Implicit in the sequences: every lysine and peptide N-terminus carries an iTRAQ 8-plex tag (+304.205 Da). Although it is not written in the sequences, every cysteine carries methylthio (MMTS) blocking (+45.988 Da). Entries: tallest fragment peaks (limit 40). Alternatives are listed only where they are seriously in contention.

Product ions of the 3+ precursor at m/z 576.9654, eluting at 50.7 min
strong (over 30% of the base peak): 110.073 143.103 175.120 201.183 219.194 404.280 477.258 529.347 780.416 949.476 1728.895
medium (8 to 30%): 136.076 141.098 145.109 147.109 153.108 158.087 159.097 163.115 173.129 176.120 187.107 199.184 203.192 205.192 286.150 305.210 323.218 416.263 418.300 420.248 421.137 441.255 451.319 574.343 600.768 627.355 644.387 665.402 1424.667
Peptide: VFNDCRDIIQR (confidence 99%)
Chemical formula: C66[13C]7H121N22[15N]O21S2
Share of listed intensity explained: 40%
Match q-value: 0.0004
Precursor neutral mass: 1727.874 Da
Annotated peaks: {"y1": 175.120, "y2-NH3": 286.150, "b1": 404.280, "y3": 416.263, "y4": 529.347, "b7²⁺": 600.768, "y5-NH3": 627.355, "b3": 665.402, "b4": 780.416, "y7": 949.476, "precursor": 1728.895}

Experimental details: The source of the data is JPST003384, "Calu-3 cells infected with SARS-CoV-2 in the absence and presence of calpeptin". Sampled organism(s): Homo sapiens. The sample: strain: Calu-3; material: cells. Protease: trypsin. Data acquired on TripleTOF 5600.